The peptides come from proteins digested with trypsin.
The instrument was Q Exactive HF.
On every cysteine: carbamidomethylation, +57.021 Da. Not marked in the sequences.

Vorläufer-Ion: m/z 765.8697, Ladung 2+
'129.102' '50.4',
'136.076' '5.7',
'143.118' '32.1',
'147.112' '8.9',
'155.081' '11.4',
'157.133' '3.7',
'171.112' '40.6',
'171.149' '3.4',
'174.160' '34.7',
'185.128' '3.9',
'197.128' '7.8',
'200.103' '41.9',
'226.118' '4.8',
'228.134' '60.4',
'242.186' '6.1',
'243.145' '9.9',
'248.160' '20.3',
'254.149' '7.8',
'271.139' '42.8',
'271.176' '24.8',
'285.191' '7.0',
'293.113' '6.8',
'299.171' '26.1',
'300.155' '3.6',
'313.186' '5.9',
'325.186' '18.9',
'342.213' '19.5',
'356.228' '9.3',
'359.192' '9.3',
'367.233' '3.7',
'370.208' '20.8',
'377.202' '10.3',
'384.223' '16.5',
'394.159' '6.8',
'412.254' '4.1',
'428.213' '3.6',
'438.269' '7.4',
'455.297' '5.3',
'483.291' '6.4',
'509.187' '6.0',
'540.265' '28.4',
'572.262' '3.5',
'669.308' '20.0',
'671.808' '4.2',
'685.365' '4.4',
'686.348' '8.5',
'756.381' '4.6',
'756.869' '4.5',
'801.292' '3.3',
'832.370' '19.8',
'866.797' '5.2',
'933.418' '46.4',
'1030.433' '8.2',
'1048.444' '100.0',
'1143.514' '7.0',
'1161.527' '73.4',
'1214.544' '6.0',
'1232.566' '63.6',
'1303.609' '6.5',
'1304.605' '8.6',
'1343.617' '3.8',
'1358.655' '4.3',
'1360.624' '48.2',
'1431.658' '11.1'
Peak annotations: y1+ +K at 147.112; y2+ +T at 248.160; y3+ +E at 377.202; y4+ +Y at 540.265; y5+ +E at 669.308; y6+ +Y at 832.370; y7+ +T at 933.418; y8+ +D at 1048.444; y9+ +L at 1161.527; y10+ +A at 1232.566; y11+ +A at 1303.609; y12+ +G at 1360.624; y13+ +A at 1431.658; b2+ +VA at 171.112; b3+ +G at 228.134; b4+ +A at 299.171; b5+ +A at 370.208; b6+ +L at 483.291; y1-H2O+ at 129.102; y3-H2O+ at 359.192; y8-H2O+ at 1030.433; y9-H2O+ at 1143.514; y9-H2O++ at 572.262; y10-H2O+ at 1214.544; y12-H2O++ at 671.808; a2+ at 143.118; a4+ at 271.176; a5+ at 342.213; a6+ at 455.297; parent-H2O++ at 756.869; int(AL-CO) at 157.133; int(AL) at 185.128; int(AGA) at 200.103; int(AGAA) at 271.139; int(YE) at 293.113; int(ALD) at 300.155; int(GAAL) at 313.186; int(TYE) at 394.159; int(DTYE) at 509.187; immonium Y at 136.076; y11+ iso1 at 1304.605
Peptide: VAGAALDTYEYETK
Assignment confidence: firm
Alternative assignments: none in contention
Modified residues: none
Monoisotopic mass: 1529.7250 Da
Explained intensity: 83%
Bonds covered: 13 of 13